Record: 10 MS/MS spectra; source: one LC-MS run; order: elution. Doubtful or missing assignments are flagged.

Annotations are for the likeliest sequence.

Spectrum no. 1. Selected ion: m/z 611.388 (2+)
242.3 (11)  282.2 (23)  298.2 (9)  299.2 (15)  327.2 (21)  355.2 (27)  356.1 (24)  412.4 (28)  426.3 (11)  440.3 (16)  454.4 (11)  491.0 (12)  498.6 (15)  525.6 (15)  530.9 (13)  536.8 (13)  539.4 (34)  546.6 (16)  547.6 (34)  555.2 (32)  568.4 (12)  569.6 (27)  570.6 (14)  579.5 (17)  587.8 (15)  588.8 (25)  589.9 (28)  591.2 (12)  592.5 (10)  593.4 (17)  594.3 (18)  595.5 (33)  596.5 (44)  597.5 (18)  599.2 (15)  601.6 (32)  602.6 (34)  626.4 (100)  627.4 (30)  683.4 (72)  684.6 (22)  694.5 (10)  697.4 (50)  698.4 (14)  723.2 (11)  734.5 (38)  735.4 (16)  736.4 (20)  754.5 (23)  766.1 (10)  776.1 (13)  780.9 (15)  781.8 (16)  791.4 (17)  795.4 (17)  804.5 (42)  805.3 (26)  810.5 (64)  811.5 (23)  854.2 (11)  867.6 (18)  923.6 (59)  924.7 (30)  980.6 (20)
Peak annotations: none
Peptide candidates: unknown

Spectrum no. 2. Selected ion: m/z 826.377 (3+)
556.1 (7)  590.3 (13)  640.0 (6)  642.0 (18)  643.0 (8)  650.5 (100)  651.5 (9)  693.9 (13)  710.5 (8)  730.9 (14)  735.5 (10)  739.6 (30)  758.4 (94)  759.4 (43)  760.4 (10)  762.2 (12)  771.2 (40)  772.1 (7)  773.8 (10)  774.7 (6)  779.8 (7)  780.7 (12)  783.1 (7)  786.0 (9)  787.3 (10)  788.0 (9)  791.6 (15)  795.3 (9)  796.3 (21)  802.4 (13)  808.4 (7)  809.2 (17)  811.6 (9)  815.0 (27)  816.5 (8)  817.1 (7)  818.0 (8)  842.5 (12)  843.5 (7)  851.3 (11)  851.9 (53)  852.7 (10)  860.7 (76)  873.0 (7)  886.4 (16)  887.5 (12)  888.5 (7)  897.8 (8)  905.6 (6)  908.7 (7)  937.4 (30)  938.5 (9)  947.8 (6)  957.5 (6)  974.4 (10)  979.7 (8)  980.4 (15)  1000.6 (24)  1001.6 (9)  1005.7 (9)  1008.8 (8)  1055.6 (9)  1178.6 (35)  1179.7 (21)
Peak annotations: 650.5 (y13++); 693.9 (y14++); 739.6 (b17++); 758.4 (y7); 759.4 (y7 iso1); 771.2 (y16++); 796.3 (b18++); 808.4 (b10); 860.7 (b20++); 886.4 (y9); 937.4 (b11); 938.5 (b11 iso1); 1000.6 (y10); 1001.6 (y10 iso1); 1178.6 (b14); 1179.7 (b14 iso1)
Peptide candidates:
* GDAGPAGPKGEPGSP[Oxidation]GENGAP[Oxidation]GQMGPR	less likely, 25%
* GDAGPAGPKGEPGSP[Oxidation]GENGAPGQM[Oxidation]GPR	less likely, 5%
The peaks do not settle the modification site.

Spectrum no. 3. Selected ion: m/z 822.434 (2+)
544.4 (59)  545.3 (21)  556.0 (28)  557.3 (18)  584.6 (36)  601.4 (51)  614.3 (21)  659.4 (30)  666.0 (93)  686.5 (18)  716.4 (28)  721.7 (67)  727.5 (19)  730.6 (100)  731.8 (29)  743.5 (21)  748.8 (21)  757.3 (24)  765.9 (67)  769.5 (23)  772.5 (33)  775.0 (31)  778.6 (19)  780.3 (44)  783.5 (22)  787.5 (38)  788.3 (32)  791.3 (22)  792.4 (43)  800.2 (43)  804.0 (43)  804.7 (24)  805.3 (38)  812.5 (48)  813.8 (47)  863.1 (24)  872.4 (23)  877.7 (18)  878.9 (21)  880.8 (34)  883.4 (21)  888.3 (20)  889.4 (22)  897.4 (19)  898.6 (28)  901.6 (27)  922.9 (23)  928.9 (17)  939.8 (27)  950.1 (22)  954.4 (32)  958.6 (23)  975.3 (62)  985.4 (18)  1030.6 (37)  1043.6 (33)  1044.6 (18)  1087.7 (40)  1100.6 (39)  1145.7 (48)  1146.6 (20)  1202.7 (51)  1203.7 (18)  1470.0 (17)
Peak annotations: 544.4 (y4); 545.3 (y4 iso1); 614.3 (b5); 659.4 (y5); 666.0 (y10++); 730.6 (y11++); 743.5 (b6); 765.9 (y12++); 772.5 (y6); 813.8 (prec-H2O++); 872.4 (b7); 901.6 (y7); 985.4 (b8); 1030.6 (y8); 1100.6 (b9); 1145.7 (y9); 1146.6 (y9 iso1)
Peptide candidates:
* IAEK[Carbamidomethyl]DEEIDQLKR	less likely, 30%
* IAEKD[Carbamidomethyl]EEIDQLKR	less likely, 20%
* IAEKDE[Carbamidomethyl]EIDQLKR	less likely, 10%
* IAEKDEE[Carbamidomethyl]IDQLKR	less likely, 10%
The peaks do not settle the modification site.

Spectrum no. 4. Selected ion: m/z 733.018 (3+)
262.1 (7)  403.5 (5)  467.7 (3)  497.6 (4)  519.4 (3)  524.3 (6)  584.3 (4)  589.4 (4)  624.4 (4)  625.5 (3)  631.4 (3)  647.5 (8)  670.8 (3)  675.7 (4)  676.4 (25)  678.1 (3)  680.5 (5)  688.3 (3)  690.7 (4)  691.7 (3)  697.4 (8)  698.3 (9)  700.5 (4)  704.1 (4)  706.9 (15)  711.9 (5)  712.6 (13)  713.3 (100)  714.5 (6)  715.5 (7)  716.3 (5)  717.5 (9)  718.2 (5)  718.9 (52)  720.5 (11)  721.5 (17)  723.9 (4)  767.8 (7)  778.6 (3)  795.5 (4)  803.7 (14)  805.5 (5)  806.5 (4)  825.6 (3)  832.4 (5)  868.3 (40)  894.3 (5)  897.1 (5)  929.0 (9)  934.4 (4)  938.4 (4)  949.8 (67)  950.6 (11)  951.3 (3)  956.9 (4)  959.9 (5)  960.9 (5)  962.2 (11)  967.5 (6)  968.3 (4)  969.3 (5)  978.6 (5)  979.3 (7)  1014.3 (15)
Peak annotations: 519.4 (y4); 647.5 (y5); 676.4 (y17+++); 717.5 (y6-NH3); 721.5 (b5); 803.7 (y14++); 868.3 (y15++); 949.8 (y16++)
Peptide candidates:
* [Carbamyl]-QKYEETQAELEASQKESR	more likely than not, 70%
* QK[Carbamyl]YEETQAELEASQKESR	less likely, 20%
The peaks do not settle the modification site.

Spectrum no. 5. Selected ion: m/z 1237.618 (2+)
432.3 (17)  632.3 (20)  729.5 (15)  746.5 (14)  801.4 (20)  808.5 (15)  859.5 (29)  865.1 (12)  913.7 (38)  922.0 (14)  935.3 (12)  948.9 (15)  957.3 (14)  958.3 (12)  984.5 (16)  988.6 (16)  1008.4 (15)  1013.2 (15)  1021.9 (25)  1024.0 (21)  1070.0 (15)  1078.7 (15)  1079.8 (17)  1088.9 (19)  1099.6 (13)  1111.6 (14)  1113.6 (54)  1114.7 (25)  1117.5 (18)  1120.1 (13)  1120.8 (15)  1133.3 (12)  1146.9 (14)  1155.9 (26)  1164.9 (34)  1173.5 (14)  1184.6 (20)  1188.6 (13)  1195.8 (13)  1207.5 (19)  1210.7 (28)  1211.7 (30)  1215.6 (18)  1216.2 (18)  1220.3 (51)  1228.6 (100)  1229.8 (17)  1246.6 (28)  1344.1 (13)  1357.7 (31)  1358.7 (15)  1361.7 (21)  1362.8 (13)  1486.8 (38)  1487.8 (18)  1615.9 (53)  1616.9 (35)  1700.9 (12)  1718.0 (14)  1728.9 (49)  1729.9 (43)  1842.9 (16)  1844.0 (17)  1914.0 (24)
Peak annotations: 432.3 (y4); 632.3 (y6); 729.5 (a6); 746.5 (y7); 808.5 (b13++); 859.5 (y8); 865.1 (b14++); 913.7 (b7); 922.0 (b15++); 984.5 (b8); 988.6 (y9); 1078.7 (b18++); 1099.6 (y10-H2O); 1113.6 (b9); 1114.7 (b9 iso1); 1117.5 (y10); 1164.9 (b20++); 1210.7 (b10-H2O); 1246.6 (y11); 1357.7 (b11); 1358.7 (b11 iso1); 1361.7 (y12); 1362.8 (y12 iso1); 1486.8 (b12); 1487.8 (b12 iso1); 1615.9 (b13); 1616.9 (b13 iso1); 1700.9 (y15-NH3 or a14); 1718.0 (y15); 1728.9 (b14); 1729.9 (b14 iso1); 1842.9 (b15); 1844.0 (b15 iso1); 1914.0 (b16)
Peptide candidates:
* [Carbamyl]-IKELTERAEDEEEINAELTAK	more likely than not, 65%
* IK[Carbamyl]ELTERAEDEEEINAELTAK	less likely, 20%
The peaks do not settle the modification site.

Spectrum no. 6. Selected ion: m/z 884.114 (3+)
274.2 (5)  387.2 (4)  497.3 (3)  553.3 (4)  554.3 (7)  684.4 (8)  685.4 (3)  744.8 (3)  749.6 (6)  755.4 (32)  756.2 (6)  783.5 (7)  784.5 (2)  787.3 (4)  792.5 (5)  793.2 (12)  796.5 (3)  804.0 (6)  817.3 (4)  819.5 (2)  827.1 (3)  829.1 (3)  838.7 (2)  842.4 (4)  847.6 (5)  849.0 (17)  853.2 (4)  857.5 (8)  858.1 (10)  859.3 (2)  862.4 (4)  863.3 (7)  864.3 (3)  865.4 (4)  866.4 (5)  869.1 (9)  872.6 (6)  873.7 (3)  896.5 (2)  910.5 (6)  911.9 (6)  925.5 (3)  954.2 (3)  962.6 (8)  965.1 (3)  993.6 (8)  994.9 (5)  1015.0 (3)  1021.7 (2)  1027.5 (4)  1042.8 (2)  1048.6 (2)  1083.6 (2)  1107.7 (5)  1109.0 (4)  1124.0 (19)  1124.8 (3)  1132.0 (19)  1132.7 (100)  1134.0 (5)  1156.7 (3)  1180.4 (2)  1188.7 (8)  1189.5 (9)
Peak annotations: 274.2 (b2); 387.2 (b3); 553.3 (y4); 684.4 (y5); 685.4 (y5 iso1); 755.4 (y13++ or y20+++); 783.5 (y6); 784.5 (y6 iso1); 793.2 (y21+++); 804.0 (y14++); 829.1 (b15++); 847.6 (y15++); 896.5 (y7); 993.6 (y8); 1083.6 (y19++); 1107.7 (y9); 1132.0 (y20++); 1188.7 (y21++)
Peptide candidates:
* C[Carbamidomethyl]IIPNETKSPGVMDNPLVMHQLR with an M+1 precursor	more likely than not, 80%
* C[Carbamidomethyl]IIPN[Deamidated]ETKSPGVMDNPLVMHQLR	less likely, 5%

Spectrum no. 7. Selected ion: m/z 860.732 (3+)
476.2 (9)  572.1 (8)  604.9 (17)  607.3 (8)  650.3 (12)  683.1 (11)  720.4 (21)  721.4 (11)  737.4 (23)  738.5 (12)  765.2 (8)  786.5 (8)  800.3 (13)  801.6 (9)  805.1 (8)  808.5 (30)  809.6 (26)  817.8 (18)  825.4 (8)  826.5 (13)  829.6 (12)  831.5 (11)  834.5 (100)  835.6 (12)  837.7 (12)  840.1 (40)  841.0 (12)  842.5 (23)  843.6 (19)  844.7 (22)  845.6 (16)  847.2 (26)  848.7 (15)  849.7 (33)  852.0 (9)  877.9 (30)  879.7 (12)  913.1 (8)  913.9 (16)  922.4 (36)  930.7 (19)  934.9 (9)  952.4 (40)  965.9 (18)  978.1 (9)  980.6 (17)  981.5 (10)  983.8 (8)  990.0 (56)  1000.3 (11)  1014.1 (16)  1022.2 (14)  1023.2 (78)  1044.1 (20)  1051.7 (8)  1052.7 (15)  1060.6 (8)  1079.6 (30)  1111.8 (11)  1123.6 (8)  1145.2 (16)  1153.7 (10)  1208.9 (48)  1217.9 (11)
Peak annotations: none
Peptide candidates: unassigned

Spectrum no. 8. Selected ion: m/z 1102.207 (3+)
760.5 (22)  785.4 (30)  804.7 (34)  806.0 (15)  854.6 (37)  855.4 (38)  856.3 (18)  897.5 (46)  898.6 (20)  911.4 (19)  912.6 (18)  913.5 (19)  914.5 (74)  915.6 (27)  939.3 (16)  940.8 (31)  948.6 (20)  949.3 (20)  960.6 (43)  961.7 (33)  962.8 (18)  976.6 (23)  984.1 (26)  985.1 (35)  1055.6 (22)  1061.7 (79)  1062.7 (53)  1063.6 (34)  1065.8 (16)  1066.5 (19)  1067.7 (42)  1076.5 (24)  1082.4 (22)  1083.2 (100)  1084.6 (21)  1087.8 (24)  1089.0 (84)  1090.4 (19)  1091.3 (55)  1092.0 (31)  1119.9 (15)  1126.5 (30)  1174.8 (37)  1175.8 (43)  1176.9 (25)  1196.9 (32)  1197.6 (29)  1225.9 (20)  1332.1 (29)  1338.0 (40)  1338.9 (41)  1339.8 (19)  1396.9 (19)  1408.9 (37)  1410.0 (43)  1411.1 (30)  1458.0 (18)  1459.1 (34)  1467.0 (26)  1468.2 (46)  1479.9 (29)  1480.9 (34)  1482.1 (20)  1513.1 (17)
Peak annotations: none
Peptide candidates: unidentified

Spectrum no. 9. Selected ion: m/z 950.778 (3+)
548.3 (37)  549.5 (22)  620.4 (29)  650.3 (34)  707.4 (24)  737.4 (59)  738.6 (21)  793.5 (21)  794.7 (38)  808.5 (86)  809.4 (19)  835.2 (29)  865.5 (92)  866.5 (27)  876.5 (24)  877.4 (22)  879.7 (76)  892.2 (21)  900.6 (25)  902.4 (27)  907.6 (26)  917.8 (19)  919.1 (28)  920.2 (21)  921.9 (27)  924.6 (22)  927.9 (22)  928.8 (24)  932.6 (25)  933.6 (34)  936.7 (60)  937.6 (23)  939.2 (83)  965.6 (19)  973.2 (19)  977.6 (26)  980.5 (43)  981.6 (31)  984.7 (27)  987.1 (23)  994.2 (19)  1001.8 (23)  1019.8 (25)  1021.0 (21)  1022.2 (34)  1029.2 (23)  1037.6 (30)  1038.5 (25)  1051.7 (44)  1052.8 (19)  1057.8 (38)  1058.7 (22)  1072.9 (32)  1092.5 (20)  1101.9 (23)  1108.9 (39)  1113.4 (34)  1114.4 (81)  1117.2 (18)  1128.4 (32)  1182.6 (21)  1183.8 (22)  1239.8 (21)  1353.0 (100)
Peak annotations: 620.4 (b10++); 650.3 (y6); 737.4 (y7); 738.6 (y7 iso1); 793.5 (b6); 808.5 (y8); 809.4 (y8 iso1); 835.2 (b13++); 879.7 (y9 or y16++); 900.6 (b14++); 977.6 (b8); 980.5 (y10); 981.6 (y10 iso1); 994.2 (y18++); 1022.2 (b17++); 1051.7 (y11); 1052.8 (y11 iso1); 1057.8 (b18++); 1092.5 (b9); 1182.6 (y12); 1239.8 (b10); 1353.0 (b24++)
Peptide candidates:
* EKLC[Carbamidomethyl]YVALDFE[Carbamidomethyl]NEMATAASSSSLEK	less likely, 35%
* EKLC[Carbamidomethyl]YVALDFENE[Carbamidomethyl]MATAASSSSLEK	less likely, 30%
The peaks do not settle the modification site.

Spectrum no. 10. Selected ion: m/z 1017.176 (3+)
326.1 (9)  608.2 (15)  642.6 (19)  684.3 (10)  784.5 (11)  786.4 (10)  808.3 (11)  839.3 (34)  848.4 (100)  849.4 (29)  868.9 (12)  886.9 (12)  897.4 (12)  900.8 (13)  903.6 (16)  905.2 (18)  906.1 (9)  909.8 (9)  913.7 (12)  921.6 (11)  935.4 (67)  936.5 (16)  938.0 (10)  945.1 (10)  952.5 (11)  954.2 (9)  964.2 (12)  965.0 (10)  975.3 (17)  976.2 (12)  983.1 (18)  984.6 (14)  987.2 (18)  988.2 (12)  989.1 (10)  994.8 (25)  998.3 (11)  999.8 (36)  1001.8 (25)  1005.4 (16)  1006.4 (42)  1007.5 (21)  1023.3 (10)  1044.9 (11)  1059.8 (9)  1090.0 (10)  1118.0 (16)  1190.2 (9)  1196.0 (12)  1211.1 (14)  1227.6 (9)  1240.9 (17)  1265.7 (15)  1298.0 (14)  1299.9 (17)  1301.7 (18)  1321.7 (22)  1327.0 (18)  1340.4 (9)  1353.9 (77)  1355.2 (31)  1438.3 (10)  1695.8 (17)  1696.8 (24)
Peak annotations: 684.3 (b6); 848.4 (y7); 849.4 (y7 iso1); 903.6 (y24+++); 935.4 (y8); 936.5 (y8 iso1); 1006.4 (y9); 1007.5 (y9 iso1); 1240.9 (y22++); 1298.0 (y23++); 1321.7 (y12); 1353.9 (b12); 1438.3 (b26++); 1696.8 (y15)
Peptide candidates:
* VLELDNVKSEIIPMFSN[Deamidated]LASDEQDSVR	about even, 50%
* VLELDNVKSEIIPMFSNLASDEQ[Deamidated]DSVR	less likely, 30%
The peaks do not settle the modification site.

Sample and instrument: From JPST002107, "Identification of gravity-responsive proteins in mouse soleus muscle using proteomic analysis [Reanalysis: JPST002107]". This one is from Mus musculus. Proteins were proteolysed with trypsin. These are CID spectra acquired on LTQ Orbitrap Elite. MS2 resolution: low (0.5 m/z tolerance).